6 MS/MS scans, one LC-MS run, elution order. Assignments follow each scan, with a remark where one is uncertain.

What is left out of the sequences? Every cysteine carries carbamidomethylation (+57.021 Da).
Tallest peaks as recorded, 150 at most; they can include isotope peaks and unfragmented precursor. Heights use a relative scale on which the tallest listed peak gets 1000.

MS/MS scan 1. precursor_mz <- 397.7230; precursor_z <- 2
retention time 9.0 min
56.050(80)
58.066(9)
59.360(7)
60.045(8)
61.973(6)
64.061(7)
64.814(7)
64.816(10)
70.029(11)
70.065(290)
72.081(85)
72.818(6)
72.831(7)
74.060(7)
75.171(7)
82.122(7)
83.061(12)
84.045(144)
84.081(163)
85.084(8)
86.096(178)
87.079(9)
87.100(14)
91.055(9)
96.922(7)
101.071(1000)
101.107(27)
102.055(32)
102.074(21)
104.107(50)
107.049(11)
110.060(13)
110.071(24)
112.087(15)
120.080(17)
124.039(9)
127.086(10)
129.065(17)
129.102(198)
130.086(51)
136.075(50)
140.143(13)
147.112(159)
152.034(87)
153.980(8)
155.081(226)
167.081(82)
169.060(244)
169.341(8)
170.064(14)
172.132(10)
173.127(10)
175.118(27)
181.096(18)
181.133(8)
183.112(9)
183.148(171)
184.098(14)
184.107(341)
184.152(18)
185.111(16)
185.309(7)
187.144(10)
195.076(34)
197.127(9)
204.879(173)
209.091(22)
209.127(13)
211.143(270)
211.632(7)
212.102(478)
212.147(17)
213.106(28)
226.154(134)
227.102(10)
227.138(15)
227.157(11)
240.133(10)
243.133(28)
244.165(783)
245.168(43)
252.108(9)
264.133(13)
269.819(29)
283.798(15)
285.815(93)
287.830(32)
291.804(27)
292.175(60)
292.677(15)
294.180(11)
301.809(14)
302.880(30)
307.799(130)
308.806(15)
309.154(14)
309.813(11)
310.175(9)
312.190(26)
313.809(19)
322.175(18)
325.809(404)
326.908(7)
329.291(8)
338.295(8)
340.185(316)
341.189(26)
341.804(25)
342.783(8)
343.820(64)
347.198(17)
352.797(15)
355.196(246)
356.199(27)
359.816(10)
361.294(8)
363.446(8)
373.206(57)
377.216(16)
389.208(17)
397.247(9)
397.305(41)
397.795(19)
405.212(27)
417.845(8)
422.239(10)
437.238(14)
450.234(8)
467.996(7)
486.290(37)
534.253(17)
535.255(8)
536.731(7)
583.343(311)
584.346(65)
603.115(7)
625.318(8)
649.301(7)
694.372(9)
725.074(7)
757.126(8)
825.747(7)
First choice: [Delta:H(2)C(2)]-GQPLEPK [fairly high]
Annotation:
- a1, 56.050
- P immonium, 70.065
- b1, 84.045
- K-NH3 immonium, 84.081
- K-NH3 immonium isotope, 85.084
- L/I immonium, 86.096
- L/I immonium isotope, 87.100
- Q immonium, 101.071
- K immonium, 101.107
- E immonium, 102.055
- Q immonium isotope, 102.074
- y1-H2O, 129.102
- y1-NH3, 130.086
- y1, 147.112
- int PL-CO, 183.148
- a2, 184.107
- int PL-CO isotope, 184.152
- a2 isotope, 185.111
- b2-NH3, 195.076
- int EP-H2O, 209.091
- int PL, 211.143
- b2, 212.102
- int PL isotope, 212.147
- b2 isotope, 213.106
- y2-H2O, 226.154
- int EP, 227.102
- y2-NH3, 227.138
- y2-H2O isotope, 227.157
- int LE, 243.133
- y2, 244.165
- y2 isotope, 245.168
- y5++, 292.175
- y5++ isotope, 292.677
- b3, 309.154
- int PLE-H2O, 322.175
- int PLE, 340.185
- int PLE isotope, 341.189
- y6-H2O++, 347.198
- y3-H2O, 355.196
- y3-H2O isotope, 356.199
- y3, 373.206
- p-NH3++, 389.208
- b4-NH3, 405.212
- b4, 422.239
- int PLEP, 437.238
- y4, 486.290
- b5-NH3, 534.253
- b5-NH3 isotope, 535.255
- y5, 583.343
- y5 isotope, 584.346
- y6-NH3, 694.372

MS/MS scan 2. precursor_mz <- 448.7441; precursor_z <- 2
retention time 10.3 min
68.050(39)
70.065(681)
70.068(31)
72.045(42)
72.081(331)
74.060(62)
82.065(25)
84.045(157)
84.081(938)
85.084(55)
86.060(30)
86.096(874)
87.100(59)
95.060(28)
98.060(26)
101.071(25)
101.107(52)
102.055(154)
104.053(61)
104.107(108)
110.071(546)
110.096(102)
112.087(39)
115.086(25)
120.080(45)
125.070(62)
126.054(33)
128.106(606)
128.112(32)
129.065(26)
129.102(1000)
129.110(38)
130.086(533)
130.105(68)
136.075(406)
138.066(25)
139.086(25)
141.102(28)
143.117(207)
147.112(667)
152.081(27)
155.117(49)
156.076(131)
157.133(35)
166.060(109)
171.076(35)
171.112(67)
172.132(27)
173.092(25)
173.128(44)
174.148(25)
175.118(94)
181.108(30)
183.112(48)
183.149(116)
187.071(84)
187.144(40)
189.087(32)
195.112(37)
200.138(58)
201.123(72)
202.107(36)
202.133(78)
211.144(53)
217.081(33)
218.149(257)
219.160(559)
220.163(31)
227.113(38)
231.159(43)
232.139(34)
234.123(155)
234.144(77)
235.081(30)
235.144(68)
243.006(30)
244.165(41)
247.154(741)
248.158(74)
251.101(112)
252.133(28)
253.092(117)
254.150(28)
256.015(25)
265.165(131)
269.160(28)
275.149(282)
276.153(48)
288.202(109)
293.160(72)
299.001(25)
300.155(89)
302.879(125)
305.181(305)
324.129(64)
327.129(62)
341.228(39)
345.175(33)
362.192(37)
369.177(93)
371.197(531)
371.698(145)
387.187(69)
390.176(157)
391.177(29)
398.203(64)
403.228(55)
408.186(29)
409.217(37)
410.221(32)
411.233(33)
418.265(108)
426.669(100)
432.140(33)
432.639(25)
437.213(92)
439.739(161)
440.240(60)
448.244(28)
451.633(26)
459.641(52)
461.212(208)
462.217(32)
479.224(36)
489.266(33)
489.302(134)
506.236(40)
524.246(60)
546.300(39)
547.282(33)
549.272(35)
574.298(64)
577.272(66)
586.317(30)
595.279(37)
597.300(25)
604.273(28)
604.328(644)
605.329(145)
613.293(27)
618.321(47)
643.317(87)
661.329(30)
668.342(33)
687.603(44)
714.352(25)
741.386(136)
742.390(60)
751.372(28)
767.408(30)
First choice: [Acetyl]-LHDALSAK [fairly high]
Annotation:
- K-NH3 immonium, 84.081
- K-NH3 immonium isotope, 85.084
- L/I immonium, 86.096
- L/I immonium isotope, 87.100
- K immonium, 101.107
- H immonium, 110.071
- a1, 128.106
- y1-H2O, 129.102
- y1-NH3, 130.086
- y1-H2O isotope, 130.105
- y1, 147.112
- int DA, 187.071
- y2-H2O, 200.138
- y2-NH3, 201.123
- y2, 218.149
- int HD, 253.092
- a2, 265.165
- b2-H2O, 275.149
- b2-H2O isotope, 276.153
- b2, 293.160
- int DAL, 300.155
- y3, 305.181
- int HDA, 324.129
- y7-H2O++, 362.192
- y7++, 371.197
- y7++ isotope, 371.698
- int DALS, 387.187
- b3-H2O, 390.176
- b3-H2O isotope, 391.177
- b3, 408.186
- y4, 418.265
- int HDAL, 437.213
- p-H2O++, 439.739
- p-H2O++ isotope, 440.240
- b4-H2O, 461.212
- b4-H2O isotope, 462.217
- b4, 479.224
- y5, 489.302
- b5-H2O, 574.298
- y6-H2O, 586.317
- y6, 604.328
- y6 isotope, 605.329
- b6-H2O, 661.329
- y7, 741.386
- y7 isotope, 742.390

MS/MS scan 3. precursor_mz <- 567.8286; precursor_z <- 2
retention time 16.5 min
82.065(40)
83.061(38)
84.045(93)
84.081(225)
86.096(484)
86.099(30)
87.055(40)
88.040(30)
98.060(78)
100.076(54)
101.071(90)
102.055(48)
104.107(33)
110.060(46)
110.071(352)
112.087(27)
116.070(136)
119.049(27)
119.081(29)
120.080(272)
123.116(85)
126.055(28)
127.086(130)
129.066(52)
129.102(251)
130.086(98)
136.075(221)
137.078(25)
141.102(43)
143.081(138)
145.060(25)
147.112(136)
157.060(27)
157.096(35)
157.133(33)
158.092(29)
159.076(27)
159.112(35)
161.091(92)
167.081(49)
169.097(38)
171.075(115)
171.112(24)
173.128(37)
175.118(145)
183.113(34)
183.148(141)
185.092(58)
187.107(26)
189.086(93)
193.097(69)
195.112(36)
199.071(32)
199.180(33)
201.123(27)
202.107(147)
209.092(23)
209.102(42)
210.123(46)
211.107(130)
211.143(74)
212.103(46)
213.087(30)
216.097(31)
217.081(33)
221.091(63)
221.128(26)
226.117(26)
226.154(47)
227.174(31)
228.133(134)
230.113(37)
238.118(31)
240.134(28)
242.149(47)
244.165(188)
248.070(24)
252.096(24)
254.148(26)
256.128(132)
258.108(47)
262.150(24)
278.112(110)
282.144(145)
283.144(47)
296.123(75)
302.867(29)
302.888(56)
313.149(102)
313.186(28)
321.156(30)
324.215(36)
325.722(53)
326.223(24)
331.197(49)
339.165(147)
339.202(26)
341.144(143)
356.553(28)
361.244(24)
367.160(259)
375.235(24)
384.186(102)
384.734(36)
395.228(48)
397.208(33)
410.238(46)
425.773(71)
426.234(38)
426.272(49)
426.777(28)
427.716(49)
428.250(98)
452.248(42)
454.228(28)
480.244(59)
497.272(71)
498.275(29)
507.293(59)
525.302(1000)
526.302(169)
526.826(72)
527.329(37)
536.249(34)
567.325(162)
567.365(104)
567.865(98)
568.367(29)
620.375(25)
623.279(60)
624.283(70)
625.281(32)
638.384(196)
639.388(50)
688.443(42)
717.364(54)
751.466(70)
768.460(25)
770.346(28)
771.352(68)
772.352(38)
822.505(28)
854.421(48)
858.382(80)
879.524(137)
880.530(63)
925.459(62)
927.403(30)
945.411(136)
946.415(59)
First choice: [Delta:H(2)C(2)]-QTGAILPPSPK [fairly high]
Annotation:
- Q-NH3 immonium, 84.045
- K-NH3 immonium, 84.081
- L/I immonium, 86.096
- Q immonium, 101.071
- a1, 127.086
- y1-H2O, 129.102
- y1-NH3, 130.086
- y1, 147.112
- int TGA-H2O, 212.103
- y2-H2O, 226.154
- a2, 228.133
- int TGA, 230.113
- b2-H2O, 238.118
- int GAI, 242.149
- y2, 244.165
- y5-H2O++, 254.148
- b2, 256.128
- int PPS, 282.144
- b3-NH3, 296.123
- b3, 313.149
- y3-H2O, 313.186
- y3, 331.197
- b4-NH3, 367.160
- b4, 384.186
- int LPPS, 395.228
- y4-H2O, 410.238
- y4, 428.250
- b5-NH3, 480.244
- b5, 497.272
- b5 isotope, 498.275
- y5-H2O, 507.293
- y5, 525.302
- y5 isotope, 526.302
- y6-H2O, 620.375
- y6, 638.384
- y6 isotope, 639.388
- y7, 751.466
- y8, 822.505
- y9, 879.524
- y9 isotope, 880.530

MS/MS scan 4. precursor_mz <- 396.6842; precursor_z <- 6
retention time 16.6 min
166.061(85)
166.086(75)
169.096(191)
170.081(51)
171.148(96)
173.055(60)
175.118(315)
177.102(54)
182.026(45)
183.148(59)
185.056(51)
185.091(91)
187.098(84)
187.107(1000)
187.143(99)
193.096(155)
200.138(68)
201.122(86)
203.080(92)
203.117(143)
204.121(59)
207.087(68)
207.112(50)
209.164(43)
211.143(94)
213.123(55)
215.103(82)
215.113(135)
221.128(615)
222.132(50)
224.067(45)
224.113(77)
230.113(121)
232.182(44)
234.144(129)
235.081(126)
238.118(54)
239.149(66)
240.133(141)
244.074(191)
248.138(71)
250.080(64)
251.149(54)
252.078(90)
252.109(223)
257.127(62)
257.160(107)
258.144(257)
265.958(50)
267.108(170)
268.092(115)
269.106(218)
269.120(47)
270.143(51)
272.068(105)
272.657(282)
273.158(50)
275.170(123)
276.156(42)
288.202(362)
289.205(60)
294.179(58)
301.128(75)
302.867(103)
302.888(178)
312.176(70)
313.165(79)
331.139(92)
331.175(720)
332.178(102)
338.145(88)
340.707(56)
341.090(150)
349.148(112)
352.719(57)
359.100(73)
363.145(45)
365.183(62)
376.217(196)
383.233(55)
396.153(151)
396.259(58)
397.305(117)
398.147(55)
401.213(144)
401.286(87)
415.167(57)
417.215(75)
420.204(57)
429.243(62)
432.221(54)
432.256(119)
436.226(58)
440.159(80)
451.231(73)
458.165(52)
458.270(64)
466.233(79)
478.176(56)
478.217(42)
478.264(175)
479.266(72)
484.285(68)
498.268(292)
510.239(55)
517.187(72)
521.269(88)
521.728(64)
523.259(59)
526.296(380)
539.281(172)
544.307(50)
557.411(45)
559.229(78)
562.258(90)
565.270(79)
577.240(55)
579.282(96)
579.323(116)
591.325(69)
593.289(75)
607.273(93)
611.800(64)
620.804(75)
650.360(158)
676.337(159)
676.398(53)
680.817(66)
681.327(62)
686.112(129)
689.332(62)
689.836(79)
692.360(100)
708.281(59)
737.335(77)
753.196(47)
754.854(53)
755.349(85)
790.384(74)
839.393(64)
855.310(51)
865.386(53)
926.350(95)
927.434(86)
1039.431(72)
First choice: GDVFTCSVMHEALHNHYTQK as its M+1 isotope [fairly high]
Annotation:
- b2, 173.055
- y2-H2O, 257.160
- y2-NH3, 258.144
- y4++, 270.143
- y2, 275.170
- y3, 376.217
- y4-H2O, 521.269
- y4, 539.281
- y10-H2O++, 611.800
- y10++, 620.804
- y5, 676.337
- y11-NH3++, 680.817
- y11++, 689.332
- y11++ isotope, 689.836
- y12++, 754.854
- y6, 790.384
- y14-NH3++, 839.393
- y7, 927.434

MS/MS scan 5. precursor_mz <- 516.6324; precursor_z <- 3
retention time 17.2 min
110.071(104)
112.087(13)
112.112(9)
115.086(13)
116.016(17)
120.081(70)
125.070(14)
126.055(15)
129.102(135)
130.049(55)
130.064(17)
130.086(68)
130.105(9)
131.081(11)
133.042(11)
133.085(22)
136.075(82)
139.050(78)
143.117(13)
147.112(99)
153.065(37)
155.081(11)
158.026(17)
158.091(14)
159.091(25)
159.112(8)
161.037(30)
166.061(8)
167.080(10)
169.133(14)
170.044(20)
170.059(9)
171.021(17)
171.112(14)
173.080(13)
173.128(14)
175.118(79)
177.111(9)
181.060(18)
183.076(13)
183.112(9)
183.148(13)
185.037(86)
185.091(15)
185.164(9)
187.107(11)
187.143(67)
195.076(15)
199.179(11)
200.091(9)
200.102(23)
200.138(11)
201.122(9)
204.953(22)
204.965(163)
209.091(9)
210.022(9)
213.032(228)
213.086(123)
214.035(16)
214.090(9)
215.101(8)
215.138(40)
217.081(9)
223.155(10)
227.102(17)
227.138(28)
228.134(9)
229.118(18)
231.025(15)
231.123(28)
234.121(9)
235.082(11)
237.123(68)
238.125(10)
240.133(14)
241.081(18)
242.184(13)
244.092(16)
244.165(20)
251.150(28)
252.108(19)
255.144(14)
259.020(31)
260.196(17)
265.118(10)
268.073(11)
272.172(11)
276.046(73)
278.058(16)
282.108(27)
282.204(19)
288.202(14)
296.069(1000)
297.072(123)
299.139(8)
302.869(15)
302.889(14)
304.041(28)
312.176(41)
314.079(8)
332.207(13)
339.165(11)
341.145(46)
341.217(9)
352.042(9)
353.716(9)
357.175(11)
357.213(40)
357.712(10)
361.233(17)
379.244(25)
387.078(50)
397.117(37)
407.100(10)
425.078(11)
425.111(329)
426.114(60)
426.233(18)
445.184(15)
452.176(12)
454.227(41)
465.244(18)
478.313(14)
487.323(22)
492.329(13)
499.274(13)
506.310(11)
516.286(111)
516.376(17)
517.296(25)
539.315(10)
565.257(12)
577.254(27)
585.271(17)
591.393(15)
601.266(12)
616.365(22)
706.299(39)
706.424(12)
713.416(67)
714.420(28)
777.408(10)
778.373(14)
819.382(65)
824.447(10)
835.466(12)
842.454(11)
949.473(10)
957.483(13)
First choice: LKHLVDEPQ[Deamidated]NLIK [fairly high]; alternatively LKHLVDEPQN[Deamidated]LIK [very low]
Annotation (top candidate):
- H immonium, 110.071
- y1-H2O, 129.102
- y1-NH3, 130.086
- y1, 147.112
- y3++, 187.143
- b2, 242.184
- y4++, 244.165
- y2, 260.196
- b6++, 353.716
- y6++, 357.213
- y6++ isotope, 357.712
- b3-H2O, 361.233
- b3, 379.244
- y4, 487.323
- b4, 492.329
- b5, 591.393
- y5, 616.365
- b6, 706.424
- y6, 713.416
- y6 isotope, 714.420
- y7-H2O, 824.447
- b7, 835.466
- y7, 842.454
- y8, 957.483

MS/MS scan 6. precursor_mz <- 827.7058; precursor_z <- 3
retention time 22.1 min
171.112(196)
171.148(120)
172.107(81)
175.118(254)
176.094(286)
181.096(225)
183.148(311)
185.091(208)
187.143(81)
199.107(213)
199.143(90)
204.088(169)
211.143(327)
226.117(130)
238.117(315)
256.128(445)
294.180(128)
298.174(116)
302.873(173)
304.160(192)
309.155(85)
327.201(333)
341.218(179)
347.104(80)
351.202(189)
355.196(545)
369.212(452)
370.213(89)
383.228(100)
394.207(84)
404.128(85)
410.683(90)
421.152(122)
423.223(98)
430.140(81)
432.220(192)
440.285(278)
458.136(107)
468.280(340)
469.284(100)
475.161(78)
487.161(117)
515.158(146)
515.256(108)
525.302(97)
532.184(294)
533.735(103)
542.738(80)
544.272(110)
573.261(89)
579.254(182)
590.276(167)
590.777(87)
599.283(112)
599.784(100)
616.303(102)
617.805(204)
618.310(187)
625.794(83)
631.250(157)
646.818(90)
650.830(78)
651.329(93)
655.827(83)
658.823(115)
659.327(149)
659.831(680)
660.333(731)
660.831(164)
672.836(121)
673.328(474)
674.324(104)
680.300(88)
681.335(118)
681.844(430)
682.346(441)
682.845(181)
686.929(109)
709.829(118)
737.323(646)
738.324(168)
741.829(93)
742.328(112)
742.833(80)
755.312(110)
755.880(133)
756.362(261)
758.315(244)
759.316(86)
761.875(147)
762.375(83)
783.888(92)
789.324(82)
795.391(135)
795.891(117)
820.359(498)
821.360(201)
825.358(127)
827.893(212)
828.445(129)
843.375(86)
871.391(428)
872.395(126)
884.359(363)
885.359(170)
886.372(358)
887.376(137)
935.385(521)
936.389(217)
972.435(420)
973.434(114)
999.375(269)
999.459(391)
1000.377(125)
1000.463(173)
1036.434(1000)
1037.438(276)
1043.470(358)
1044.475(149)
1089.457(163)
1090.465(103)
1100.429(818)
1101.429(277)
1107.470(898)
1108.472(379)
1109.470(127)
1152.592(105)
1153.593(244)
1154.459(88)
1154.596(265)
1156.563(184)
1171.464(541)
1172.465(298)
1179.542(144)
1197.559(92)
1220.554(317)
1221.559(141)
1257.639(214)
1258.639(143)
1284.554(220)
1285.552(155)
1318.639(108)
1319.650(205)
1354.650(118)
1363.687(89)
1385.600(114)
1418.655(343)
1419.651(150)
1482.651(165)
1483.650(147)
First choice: no reliable match

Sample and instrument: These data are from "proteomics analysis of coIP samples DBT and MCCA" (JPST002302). The sample was prepared from Mus musculus. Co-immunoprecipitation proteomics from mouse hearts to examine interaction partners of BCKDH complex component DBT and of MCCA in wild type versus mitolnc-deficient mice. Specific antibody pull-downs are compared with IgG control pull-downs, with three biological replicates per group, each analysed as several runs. Recorded for this sample: treatment: anti-DBT antibody pull-down. Digestion was done with trypsin. Fragmentation: HCD; instrument: Q Exactive.